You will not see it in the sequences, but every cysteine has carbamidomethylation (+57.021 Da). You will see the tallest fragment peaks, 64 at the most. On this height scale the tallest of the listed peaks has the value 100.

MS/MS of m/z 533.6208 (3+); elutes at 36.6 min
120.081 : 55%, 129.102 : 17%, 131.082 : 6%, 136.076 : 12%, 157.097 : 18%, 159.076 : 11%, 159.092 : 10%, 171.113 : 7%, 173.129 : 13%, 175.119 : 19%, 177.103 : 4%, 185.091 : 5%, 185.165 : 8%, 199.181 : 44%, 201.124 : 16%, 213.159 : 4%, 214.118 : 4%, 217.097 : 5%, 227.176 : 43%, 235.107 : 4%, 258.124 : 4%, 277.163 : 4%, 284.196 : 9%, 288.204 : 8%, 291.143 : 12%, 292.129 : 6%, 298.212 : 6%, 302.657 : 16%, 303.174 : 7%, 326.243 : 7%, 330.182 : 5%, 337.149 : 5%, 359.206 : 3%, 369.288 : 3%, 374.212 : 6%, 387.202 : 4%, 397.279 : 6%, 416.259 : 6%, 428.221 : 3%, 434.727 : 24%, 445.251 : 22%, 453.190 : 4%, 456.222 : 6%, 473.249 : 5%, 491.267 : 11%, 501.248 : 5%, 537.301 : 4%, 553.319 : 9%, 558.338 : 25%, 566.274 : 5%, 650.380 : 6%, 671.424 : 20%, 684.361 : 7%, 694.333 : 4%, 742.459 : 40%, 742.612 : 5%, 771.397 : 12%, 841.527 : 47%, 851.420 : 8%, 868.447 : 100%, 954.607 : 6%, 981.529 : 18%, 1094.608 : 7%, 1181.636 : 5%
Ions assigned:
ion	m/z
imm. F	120.081
a2+	129.102
b2+	157.097
y1+	175.119
b3+	214.118
y4++	277.163
GFS internal	292.129
y2+	303.174
y3+	416.259
y7++	434.727
PSMH internal	453.190
y8++	491.267
y4+	553.319
PSMHL internal	566.274
y5+	684.361
PSMHLQ internal	694.333
y6+	771.397
y7-NH3+	851.420
y7+	868.447
y8+	981.529
y9+	1094.608
y10+	1181.636
Assignment: VGGGFSLLPSMHLQR [very strong]
Molecular formula: C71H115N21O19S | Calculated monoisotopic mass: 1597.8399 Da | Precursor mass error: +0.4 ppm | Share of listed intensity explained: 42% | Cleavages seen: 12 of 14 | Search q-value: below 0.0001 | Protein's organism: Echinococcus multilocularis | Order not shown by the fragments: V1-G2, G4-F5
Likely co-fragmented peptide: ILVALLAAQR (2+, m/z 534.35): b2+ 227.176, b3+ 326.243, y3+ 374.212, b4+ 397.279, y4+ 445.251, y5+ 558.338, y6+ 671.424, y7+ 742.459, y8+ 841.527, y9+ 954.607

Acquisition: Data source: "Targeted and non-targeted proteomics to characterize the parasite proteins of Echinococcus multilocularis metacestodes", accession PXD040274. Organism: Echinococcus multilocularis. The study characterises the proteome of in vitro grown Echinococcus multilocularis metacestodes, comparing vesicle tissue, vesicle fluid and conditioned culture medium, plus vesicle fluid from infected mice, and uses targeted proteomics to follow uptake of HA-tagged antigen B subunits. Sample details: material: metacestode vesicle tissue; method: nanoLC C18, Q Exactive, data-dependent label-free. Proteins were cut into peptides with trypsin. The method of fragmentation was HCD.